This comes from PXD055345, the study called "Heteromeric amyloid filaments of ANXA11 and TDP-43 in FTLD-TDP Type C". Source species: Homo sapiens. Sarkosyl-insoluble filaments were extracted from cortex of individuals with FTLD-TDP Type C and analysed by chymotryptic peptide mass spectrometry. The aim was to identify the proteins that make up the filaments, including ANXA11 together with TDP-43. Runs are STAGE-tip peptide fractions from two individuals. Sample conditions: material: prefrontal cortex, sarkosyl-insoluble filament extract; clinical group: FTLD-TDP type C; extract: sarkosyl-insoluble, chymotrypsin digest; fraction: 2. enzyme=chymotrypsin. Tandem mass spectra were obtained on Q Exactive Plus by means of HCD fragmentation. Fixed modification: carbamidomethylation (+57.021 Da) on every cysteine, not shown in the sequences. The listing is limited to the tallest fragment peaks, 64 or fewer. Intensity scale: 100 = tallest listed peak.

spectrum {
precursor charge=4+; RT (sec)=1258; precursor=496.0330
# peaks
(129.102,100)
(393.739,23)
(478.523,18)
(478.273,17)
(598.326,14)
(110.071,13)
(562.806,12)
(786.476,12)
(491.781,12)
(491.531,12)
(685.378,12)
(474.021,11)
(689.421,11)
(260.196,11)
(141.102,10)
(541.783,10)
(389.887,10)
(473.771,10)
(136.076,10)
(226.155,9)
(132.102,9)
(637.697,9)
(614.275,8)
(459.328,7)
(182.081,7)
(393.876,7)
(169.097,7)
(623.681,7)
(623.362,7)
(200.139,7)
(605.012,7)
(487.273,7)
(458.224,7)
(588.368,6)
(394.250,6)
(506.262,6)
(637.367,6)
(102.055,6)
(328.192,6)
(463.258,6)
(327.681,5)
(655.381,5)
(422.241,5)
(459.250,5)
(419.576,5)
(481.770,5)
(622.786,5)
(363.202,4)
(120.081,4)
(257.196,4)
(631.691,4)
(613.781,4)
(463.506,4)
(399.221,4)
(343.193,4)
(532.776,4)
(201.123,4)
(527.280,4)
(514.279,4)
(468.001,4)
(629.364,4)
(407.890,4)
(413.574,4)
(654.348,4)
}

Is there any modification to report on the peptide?
None.

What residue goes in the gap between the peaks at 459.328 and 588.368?
The step is 129.040; glutamate (E) has residue mass 129.043 and matches it.

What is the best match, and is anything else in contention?
* APKKQGDGGKDLPTEAKKL - 99%

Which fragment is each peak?
imm E	102.06
y1	132.10
a2	141.10
b2	169.10
y2	260.20
b7++	363.20
y7++	393.74
b12+++	399.22
y12+++	419.58
y4	459.33
y18++++	478.27
y18++++ isotope	478.52
p-H2O++++	491.53
p-NH3++++	491.78
int. PTEAK	527.28
b11-H2O++	532.78
b11++	541.78
y5	588.37
b12++	598.33
y17+++	605.01
y18+++	637.37
y18+++ isotope	637.70
int. PTEAKK	655.38
y6	689.42
y7	786.48